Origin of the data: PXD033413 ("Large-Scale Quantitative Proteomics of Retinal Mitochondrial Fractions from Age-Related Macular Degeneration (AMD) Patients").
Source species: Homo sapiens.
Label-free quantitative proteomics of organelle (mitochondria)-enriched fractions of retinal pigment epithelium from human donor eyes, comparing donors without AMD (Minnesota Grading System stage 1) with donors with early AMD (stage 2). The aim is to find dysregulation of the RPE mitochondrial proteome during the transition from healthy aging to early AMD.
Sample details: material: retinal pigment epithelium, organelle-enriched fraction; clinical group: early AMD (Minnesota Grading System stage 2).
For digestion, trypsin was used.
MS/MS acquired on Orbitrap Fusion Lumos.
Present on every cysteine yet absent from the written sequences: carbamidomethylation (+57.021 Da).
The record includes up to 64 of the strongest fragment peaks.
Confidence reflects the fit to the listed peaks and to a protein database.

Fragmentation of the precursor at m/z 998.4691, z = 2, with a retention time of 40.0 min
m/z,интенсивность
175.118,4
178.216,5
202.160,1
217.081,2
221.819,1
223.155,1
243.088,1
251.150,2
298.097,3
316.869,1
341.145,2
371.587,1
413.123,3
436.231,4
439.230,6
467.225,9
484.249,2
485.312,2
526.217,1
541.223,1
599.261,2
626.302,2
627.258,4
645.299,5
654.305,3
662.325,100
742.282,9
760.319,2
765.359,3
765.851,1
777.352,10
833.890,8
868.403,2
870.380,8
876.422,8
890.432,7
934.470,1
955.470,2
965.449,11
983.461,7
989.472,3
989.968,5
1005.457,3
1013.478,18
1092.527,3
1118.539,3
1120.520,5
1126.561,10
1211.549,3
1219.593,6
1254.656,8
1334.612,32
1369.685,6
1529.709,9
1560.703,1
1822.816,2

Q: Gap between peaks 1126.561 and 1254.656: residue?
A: The residue mass of lysine (K) is 128.095, which matches the gap of 128.095.

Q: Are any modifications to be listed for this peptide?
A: No modifications to list.

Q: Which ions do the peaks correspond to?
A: 175.118 -> y1, 436.231 -> y3, 662.325 -> y5, 777.352 -> y6, 876.422 -> y7, 1013.478 -> y8, 1126.561 -> y9, 1254.656 -> y10, 1369.685 -> y11, 1529.709 -> y12, 765.359 -> y12++, 833.890 -> y13++, 890.432 -> y14++, 217.081 -> b2, 467.225 -> b4, 627.258 -> b5, 742.282 -> b6, 870.380 -> b7, 983.461 -> b8, 1120.520 -> b9, 1219.593 -> b10, 1334.612 -> b11, 1560.703 -> b13, 645.299 -> y5-NH3, 760.319 -> y6-NH3, 965.449 -> b8-H2O, 439.230 -> a4, 599.261 -> a5, 955.470 -> a8, 1092.527 -> a9, 989.472 -> precursor-H2O++, 223.155 -> internal LH-CO, 251.150 -> internal LH, 298.097 -> internal HC, 341.145 -> internal PEN, 413.123 -> internal HCD, 989.968 -> precursor-H2O++ iso1

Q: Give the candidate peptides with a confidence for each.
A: SELHCDKLHVDPENFR
Chance of being right: 99%

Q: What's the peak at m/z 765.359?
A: The ion at m/z 765.359 is y12++, corresponding to the last 12 residues (CDKLHVDPENFR), charge 2+.